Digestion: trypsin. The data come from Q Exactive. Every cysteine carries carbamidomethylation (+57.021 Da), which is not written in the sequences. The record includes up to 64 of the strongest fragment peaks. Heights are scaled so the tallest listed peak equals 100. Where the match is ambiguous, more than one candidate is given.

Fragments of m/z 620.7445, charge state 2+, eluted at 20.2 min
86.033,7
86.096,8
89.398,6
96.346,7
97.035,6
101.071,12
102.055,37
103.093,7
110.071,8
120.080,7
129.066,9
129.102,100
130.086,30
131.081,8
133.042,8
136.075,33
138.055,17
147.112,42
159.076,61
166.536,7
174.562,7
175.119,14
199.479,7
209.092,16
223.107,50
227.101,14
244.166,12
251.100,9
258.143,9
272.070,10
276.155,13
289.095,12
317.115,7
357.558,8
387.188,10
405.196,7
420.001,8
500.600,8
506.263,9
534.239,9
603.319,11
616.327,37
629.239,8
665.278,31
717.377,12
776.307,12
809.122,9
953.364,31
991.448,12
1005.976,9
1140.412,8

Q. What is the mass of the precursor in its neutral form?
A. The calculation (m/z − 1.00728) × 2 returns 1239.474 Da.

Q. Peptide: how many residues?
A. Number of residues: 10.

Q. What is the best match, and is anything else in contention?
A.
- TGECQMEEEK (99%)

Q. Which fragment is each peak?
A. 147.11 (y1), 276.16 (y2), 405.20 (y3), 534.24 (y4), 665.28 (y5), 953.36 (y7), 159.08 (b2), 129.10 (y1-H2O), 130.09 (y1-NH3), 258.14 (y2-H2O), 387.19 (y3-H2O), 776.31 (y6-NH3), 131.08 (a2), 101.07 (imm Q), 102.06 (imm E), 133.04 (imm C(cam))

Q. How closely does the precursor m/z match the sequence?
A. -0.2 ppm, based on a calculated m/z of 620.7447.